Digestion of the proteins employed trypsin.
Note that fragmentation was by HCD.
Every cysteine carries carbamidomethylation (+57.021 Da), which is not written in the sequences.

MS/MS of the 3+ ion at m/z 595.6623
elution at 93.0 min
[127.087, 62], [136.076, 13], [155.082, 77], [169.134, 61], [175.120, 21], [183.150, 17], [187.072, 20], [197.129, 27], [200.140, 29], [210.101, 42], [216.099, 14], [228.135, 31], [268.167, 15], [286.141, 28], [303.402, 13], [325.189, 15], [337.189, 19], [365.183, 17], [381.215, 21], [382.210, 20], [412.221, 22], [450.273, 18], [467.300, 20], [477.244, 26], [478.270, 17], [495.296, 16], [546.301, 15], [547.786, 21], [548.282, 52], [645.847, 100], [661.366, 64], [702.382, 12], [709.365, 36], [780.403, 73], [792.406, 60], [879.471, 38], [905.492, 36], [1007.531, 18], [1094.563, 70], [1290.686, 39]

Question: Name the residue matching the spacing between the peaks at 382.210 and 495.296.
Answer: Measured gap 113.086 versus residue mass 113.084: a match to leucine or isoleucine (L/I).

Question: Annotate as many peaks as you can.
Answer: y1 175.120 | y4 546.301 | y5 709.365 | y6 780.403 | y7 879.471 | y8 1007.531 | y9 1094.563 | y9 2+ 547.786 | y11 1290.686 | y11 2+ 645.847 | y12 2+ 702.382 | b2 155.082 | b3 268.167 | b4 382.210 | b5 495.296 | b4-NH3 365.183 | b5-NH3 478.270 | a2 127.087 | a5 467.300 | int PV-CO 169.134 | int PV 197.129 | int LN-CO 200.140 | int SQ 216.099 | int LN 228.135 | int PLN 325.189 | int PVSQ 412.221 | imm Y 136.076

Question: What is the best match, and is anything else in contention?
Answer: GPLNIPVSQVAYNKER
Estimated confidence: 99%
Competing matches: nothing close
Probable co-eluting peptide: EGVLMLASTNR, charge 2, m/z 595.82; its peaks: b2 187.072 | b3 286.141 | y4 477.244 | y5 548.282 | y6 661.366 | y7 792.406 | y8 905.492